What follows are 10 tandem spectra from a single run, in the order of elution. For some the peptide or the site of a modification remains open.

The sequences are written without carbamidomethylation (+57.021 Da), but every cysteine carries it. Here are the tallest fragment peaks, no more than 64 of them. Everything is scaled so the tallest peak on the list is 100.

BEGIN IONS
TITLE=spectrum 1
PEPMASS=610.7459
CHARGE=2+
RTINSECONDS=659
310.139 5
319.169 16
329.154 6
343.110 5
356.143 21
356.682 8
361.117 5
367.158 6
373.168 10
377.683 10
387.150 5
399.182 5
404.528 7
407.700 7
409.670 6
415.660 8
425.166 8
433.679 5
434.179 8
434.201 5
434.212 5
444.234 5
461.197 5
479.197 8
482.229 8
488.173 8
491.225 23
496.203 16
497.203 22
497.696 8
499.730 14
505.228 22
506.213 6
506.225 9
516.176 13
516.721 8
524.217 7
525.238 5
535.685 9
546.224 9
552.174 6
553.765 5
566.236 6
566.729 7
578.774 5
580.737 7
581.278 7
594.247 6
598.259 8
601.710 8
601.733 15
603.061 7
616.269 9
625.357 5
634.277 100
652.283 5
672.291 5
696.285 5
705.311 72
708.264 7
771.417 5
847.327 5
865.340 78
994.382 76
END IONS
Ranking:
* (+26)-EAECAEADSGR (confidence 0.90)
Precursor error: -0.2 ppm
Cleavages seen: 7 of 10
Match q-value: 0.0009
Assignments:
- y3, 319.169
- b3, 356.143
- AEC internal, 361.117
- AEAD internal, 387.150
- y4, 434.201
- y9++, 497.696
- y5, 505.228
- b4, 516.176
- prec-H2O++, 601.733
- y6-H2O, 616.269
- y6, 634.277
- y7, 705.311
- y8-H2O, 847.327
- y8, 865.340
- y9, 994.382

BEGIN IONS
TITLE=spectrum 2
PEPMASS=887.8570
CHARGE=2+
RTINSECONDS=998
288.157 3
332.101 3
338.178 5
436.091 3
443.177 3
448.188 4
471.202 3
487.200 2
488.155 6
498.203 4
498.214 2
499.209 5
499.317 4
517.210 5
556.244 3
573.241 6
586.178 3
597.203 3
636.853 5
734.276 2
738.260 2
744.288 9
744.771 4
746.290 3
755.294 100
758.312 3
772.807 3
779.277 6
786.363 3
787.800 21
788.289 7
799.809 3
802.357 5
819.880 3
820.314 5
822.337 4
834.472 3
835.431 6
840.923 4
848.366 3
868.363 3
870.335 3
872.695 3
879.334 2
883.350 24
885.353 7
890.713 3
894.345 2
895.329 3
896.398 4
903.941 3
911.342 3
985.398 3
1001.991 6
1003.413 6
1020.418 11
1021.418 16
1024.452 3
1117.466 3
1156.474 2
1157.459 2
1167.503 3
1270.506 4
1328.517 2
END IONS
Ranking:
* SLSCGGGCLQPCCYR (confidence 0.99)
Chemical formula: C69H111N23O24S4
Precursor error: -3.4 ppm
Cleavages seen: 11 of 14
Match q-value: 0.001
Assignments:
- b3, 288.157
- CGGG internal, 332.101
- y2, 338.178
- b4, 448.188
- b5-H2O, 487.200
- y3, 498.214
- y5-NH3, 738.260
- y12++, 744.288
- y5, 755.294
- b8, 779.277
- y13++, 787.800
- prec-NH3++, 879.334
- y6, 883.350
- b10-NH3, 1003.413
- b10, 1020.418
- b11, 1117.466
- y8, 1156.474
- y10, 1270.506

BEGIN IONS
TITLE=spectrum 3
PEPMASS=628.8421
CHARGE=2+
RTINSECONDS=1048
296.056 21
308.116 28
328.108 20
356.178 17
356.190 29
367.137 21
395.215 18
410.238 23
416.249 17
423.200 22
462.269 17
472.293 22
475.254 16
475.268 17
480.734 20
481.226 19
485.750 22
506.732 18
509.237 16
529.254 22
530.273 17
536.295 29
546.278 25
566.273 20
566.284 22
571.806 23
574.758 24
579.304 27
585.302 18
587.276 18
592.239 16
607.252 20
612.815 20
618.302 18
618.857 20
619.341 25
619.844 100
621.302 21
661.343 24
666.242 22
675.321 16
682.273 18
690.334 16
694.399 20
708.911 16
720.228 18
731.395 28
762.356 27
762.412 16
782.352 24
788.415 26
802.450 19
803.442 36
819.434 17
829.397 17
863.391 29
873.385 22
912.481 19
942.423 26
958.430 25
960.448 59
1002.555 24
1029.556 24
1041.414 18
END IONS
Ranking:
* QVQVALE(me)TAQR (confidence 0.25)
Assignments:
- b3, 356.190
- y4, 475.268
- prec-H2O++, 619.844
- y6, 731.395
- y7, 802.450
- y9, 1029.556

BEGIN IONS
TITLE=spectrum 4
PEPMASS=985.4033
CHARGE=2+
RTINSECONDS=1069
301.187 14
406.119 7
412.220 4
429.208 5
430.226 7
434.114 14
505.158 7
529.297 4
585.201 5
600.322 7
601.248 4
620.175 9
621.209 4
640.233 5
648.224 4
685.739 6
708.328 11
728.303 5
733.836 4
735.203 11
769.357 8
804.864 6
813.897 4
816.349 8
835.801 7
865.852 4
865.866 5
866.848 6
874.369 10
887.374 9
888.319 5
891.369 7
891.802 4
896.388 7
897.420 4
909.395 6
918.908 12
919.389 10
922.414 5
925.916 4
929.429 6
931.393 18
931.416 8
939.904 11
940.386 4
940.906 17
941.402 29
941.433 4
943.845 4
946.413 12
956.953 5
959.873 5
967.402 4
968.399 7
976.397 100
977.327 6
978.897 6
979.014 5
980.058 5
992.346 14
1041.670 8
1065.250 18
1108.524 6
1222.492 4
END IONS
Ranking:
* (ac)-CCAADDKEACFAVEGPK (confidence 0.85)
Chemical formula: C80H124N22O30S3
Precursor error: -4.8 ppm
Cleavages seen: 9 of 16
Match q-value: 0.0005
Assignments:
- y3, 301.187
- a3, 406.119
- y4-H2O, 412.220
- y4, 430.226
- b3, 434.114
- b4, 505.158
- y5, 529.297
- y6, 600.322
- b5, 620.175
- b11++, 685.739
- b6, 735.203
- prec-H2O++, 976.397
- b8, 992.346

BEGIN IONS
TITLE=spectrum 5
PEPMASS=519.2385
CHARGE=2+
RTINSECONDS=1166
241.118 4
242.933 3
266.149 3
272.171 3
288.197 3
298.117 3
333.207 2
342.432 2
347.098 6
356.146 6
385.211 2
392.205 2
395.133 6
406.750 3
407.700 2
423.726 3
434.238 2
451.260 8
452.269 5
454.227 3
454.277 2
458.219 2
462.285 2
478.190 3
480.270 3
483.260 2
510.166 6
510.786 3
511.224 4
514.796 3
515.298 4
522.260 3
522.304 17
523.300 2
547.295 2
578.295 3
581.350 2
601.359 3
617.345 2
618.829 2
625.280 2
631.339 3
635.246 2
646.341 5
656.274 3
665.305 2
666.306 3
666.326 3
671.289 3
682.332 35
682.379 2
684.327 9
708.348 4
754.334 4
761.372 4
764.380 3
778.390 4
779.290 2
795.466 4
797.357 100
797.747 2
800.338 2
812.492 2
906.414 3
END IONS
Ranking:
* (+26)-DVDCAYLR (confidence 0.85)
Precursor error: -2.2 ppm
Cleavages seen: 4 of 7
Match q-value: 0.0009
Assignments:
- b2, 241.118
- b3, 356.146
- y3-NH3, 434.238
- y3, 451.260
- DCAY internal, 510.166
- y4, 522.304
- y5-NH3, 665.305
- y5, 682.332
- y6, 797.357

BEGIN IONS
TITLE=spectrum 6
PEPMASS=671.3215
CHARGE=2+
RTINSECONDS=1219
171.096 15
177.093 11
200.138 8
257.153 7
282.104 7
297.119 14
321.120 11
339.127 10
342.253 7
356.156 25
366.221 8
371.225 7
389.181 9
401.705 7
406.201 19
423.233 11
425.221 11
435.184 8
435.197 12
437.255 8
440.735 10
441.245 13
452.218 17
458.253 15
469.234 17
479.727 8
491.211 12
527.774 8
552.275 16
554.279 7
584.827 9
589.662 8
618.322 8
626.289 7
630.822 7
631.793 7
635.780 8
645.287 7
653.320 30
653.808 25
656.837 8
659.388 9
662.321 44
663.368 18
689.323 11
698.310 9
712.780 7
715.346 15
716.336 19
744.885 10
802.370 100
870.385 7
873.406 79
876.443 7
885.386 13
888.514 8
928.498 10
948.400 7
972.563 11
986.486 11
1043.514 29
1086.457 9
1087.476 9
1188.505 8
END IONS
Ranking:
* (ac)-QQGLASYDYVR (confidence 0.85)
Chemical formula: C59H88N16O20
Precursor error: -5.7 ppm
Cleavages seen: 7 of 10
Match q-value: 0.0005
Assignments:
- b2-NH3, 282.104
- b3-NH3, 339.127
- b3, 356.156
- y3, 437.255
- a4, 441.245
- b4-NH3, 452.218
- b4, 469.234
- y4, 552.275
- prec-H2O++, 662.321
- y5-NH3, 698.310
- y5, 715.346
- y6, 802.370
- y7, 873.406
- y8, 986.486
- y9, 1043.514

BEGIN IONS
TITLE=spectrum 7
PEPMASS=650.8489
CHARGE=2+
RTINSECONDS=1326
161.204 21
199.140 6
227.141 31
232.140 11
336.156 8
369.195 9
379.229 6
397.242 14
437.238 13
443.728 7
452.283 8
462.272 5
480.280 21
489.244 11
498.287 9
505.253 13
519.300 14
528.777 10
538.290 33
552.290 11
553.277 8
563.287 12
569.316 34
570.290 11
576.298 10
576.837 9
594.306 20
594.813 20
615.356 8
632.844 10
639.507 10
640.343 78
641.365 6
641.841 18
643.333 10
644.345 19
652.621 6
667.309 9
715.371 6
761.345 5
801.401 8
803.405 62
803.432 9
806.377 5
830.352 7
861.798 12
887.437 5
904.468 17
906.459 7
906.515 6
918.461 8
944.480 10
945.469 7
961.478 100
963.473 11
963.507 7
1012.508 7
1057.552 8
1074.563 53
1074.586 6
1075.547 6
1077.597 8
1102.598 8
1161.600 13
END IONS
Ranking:
* (+26)-LSLGTYASLHGR (confidence 0.85)
Precursor error: -7.9 ppm
Cleavages seen: 9 of 11
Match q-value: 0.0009
Assignments:
- a2, 199.140
- b2, 227.141
- y2, 232.140
- TYA internal, 336.156
- y3, 369.195
- b4-H2O, 379.229
- b4, 397.242
- y8-H2O++, 443.728
- b5-H2O, 480.280
- b5, 498.287
- y10-H2O++, 528.777
- y5-NH3, 552.290
- y5, 569.316
- y6, 640.343
- prec-H2O++, 641.841
- b6-H2O, 643.333
- b8-H2O, 801.401
- y7, 803.405
- y8-NH3, 887.437
- y8, 904.468
- y9, 961.478
- y10-NH3, 1057.552
- y10, 1074.563
- y11, 1161.600

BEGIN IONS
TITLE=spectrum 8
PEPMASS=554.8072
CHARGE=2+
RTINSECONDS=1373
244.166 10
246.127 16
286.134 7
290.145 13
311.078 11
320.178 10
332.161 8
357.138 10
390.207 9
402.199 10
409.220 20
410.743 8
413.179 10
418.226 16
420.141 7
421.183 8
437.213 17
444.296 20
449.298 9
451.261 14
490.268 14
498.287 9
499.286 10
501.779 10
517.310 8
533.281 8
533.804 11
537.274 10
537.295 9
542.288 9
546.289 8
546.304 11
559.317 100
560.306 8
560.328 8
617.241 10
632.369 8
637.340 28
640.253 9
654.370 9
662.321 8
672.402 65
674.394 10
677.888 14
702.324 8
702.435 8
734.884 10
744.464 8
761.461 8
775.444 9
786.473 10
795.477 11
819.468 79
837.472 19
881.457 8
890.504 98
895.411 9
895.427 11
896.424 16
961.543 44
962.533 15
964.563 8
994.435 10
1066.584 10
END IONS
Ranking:
* FAAFIDK(ac)VR (confidence 0.90)
Chemical formula: C53H81N13O13
Precursor error: -7.1 ppm
Cleavages seen: 6 of 8
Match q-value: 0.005
Assignments:
- b3, 290.145
- a4, 409.220
- b4, 437.213
- y3, 444.296
- IDK(ac)V internal, 498.287
- y4-NH3, 542.288
- prec-NH3++, 546.289
- y4, 559.317
- y5, 672.402
- y6, 819.468
- y7, 890.504
- y8, 961.543

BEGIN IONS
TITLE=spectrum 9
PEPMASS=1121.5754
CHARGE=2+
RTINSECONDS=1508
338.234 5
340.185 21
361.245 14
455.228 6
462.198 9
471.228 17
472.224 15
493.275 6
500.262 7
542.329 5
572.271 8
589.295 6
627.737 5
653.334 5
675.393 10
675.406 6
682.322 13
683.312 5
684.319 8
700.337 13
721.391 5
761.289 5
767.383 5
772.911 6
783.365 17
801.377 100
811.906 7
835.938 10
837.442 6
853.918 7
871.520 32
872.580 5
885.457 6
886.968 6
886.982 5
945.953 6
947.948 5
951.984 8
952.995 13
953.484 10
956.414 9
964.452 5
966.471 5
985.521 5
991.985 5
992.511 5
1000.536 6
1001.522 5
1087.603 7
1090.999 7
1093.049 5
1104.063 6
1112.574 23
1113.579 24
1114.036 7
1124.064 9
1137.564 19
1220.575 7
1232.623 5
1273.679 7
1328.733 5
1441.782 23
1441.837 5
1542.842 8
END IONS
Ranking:
* (+26)-DVVMTQTPASVSEPVGGTVTIK (confidence 0.85)
Precursor error: -8.9 ppm
Cleavages seen: 11 of 21
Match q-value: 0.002
Assignments:
- b3, 340.185
- y3, 361.245
- MTQT internal, 462.198
- b4, 471.228
- b5, 572.271
- y7, 675.406
- b6-H2O, 682.322
- b6-NH3, 683.312
- b6, 700.337
- y15++, 721.391
- b7-H2O, 783.365
- b7, 801.377
- y17++, 835.938
- y9, 871.520
- y19++, 951.984
- y20-H2O++, 992.511
- y20++, 1001.522
- y11, 1087.603
- prec-H2O++, 1112.574
- b11-H2O, 1137.564
- y13, 1273.679
- y15, 1441.782
- y16, 1542.842

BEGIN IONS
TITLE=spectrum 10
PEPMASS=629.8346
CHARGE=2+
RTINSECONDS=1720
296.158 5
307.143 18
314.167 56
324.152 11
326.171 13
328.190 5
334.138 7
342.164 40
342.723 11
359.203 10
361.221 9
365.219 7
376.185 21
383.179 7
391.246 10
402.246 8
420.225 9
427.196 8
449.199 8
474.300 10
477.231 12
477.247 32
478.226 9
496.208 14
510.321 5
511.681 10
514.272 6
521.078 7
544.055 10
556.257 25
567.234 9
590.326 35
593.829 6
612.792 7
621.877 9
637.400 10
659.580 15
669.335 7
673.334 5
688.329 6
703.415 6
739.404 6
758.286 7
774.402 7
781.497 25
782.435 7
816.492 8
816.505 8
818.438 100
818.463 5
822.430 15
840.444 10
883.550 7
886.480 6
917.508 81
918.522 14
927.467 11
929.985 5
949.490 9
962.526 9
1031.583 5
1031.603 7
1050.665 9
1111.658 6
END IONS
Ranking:
* (+26)-DSLVDIIGICK (confidence 0.85)
Precursor error: -7.3 ppm
Cleavages seen: 7 of 10
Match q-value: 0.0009
Assignments:
- y2, 307.143
- a3, 314.167
- b3-H2O, 324.152
- b3, 342.164
- y3, 420.225
- y4, 477.247
- b5, 556.257
- y5, 590.326
- b6, 669.335
- y6, 703.415
- b7, 782.435
- y7, 818.438
- y8, 917.508

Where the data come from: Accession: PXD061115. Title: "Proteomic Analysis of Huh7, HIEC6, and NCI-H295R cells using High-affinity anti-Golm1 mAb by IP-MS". The analysed material came from Homo sapiens. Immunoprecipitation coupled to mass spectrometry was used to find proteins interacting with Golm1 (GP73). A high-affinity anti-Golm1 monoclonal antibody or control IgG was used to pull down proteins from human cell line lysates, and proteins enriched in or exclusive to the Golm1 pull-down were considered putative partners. Cell lysates immunoprecipitated with anti-Golm1 mAb or IgG on beads, eluted, digested for proteomics; LC-MS/MS on Bruker timsTOF. The digesting enzyme was trypsin. The measurements were made on Bruker Daltonics timsTOF series.